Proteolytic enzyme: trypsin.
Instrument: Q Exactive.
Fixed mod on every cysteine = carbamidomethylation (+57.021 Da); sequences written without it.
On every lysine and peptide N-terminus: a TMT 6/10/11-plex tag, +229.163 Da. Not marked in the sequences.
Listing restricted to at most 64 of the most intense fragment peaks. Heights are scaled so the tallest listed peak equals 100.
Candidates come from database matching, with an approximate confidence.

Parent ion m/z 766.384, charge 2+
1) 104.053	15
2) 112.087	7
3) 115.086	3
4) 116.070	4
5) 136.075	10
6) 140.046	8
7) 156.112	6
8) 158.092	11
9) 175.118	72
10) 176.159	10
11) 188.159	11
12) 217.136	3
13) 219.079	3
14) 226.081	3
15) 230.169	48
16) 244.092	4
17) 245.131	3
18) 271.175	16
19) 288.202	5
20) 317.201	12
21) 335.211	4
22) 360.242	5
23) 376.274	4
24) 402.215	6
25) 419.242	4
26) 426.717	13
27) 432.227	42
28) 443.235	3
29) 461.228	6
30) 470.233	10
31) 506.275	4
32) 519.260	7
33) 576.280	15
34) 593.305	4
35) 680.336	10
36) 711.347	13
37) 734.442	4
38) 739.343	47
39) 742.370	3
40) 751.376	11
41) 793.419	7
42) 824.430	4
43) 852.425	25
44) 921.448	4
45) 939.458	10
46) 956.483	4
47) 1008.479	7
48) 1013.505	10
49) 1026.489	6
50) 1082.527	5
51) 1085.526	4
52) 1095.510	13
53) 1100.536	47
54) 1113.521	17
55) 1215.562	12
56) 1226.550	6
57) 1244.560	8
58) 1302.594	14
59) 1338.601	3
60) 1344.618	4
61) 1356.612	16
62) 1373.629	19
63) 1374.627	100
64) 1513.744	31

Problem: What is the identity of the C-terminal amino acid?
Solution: Arginine, R.

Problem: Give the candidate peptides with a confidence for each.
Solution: SDSGYISSSMLR [99%]

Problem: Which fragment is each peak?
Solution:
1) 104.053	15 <imm(M)>
2) 112.087	7 <imm(R-NH3)>
3) 115.086	3 <unknown>
4) 116.070	4 <unknown>
5) 136.075	10 <imm(Y)>
6) 140.046	8 <unknown>
7) 156.112	6 <unknown>
8) 158.092	11 <y1-NH3>
9) 175.118	72 <y1>
10) 176.159	10 <unknown>
11) 188.159	11 <unknown>
12) 217.136	3 <int(ML-CO)>
13) 219.079	3 <int(SM)>
14) 226.081	3 <unknown>
15) 230.169	48 <intact tag>
16) 244.092	4 <unknown>
17) 245.131	3 <int(ML)>
18) 271.175	16 <y2-NH3>
19) 288.202	5 <y2>
20) 317.201	12 <b1>
21) 335.211	4 <unknown>
22) 360.242	5 <unknown>
23) 376.274	4 <unknown>
24) 402.215	6 <y3-NH3>
25) 419.242	4 <y3>
26) 426.717	13 <unknown>
27) 432.227	42 <b2>
28) 443.235	3 <unknown>
29) 461.228	6 <unknown>
30) 470.233	10 <y8-NH3²⁺>
31) 506.275	4 <y4>
32) 519.260	7 <b3>
33) 576.280	15 <b4>
34) 593.305	4 <y5>
35) 680.336	10 <y6>
36) 711.347	13 <a5>
37) 734.442	4 <unknown>
38) 739.343	47 <b5>
39) 742.370	3 <unknown>
40) 751.376	11 <unknown>
41) 793.419	7 <y7>
42) 824.430	4 <a6>
43) 852.425	25 <b6>
44) 921.448	4 <b7-H2O>
45) 939.458	10 <b7>
46) 956.483	4 <y8>
47) 1008.479	7 <b8-H2O>
48) 1013.505	10 <y9>
49) 1026.489	6 <b8>
50) 1082.527	5 <y10-H2O>
51) 1085.526	4 <a9>
52) 1095.510	13 <b9-H2O>
53) 1100.536	47 <y10>
54) 1113.521	17 <b9>
55) 1215.562	12 <y11>
56) 1226.550	6 <b10-H2O>
57) 1244.560	8 <b10>
58) 1302.594	14 <unknown>
59) 1338.601	3 <unknown>
60) 1344.618	4 <unknown>
61) 1356.612	16 <unknown>
62) 1373.629	19 <unknown>
63) 1374.627	100 <unknown>
64) 1513.744	31 <unknown>